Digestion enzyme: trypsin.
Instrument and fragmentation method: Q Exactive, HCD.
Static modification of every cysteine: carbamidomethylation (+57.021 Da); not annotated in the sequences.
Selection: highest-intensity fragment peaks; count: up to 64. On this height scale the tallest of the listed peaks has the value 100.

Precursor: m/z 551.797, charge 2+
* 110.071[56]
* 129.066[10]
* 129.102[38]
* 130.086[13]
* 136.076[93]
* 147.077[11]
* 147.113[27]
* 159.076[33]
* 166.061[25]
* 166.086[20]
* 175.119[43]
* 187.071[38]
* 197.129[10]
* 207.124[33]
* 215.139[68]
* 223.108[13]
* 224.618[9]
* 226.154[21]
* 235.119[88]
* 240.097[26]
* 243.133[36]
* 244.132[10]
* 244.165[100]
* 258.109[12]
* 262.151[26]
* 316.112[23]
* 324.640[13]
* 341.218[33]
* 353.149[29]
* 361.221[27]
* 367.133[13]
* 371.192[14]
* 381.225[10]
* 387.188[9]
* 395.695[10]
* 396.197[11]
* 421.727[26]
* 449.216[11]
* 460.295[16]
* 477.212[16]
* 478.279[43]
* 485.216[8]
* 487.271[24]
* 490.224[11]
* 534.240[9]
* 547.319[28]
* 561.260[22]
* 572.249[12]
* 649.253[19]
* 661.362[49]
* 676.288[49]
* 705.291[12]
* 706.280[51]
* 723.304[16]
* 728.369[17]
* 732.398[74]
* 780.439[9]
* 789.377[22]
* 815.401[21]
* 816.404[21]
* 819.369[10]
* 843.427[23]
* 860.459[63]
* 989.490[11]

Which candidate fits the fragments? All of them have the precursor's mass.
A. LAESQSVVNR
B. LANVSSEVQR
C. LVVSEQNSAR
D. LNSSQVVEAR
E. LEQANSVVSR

Candidate E: LEQANSVVSR.

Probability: 99%
Labelled peaks: {"175.119": "y1", "215.139": "a2", "243.133": "b2", "262.151": "y2", "361.221": "y3", "371.192": "b3", "421.727": "y8-H2O(2+)", "547.319": "y5", "661.362": "y6", "732.398": "y7", "843.427": "y8-NH3", "860.459": "y8"}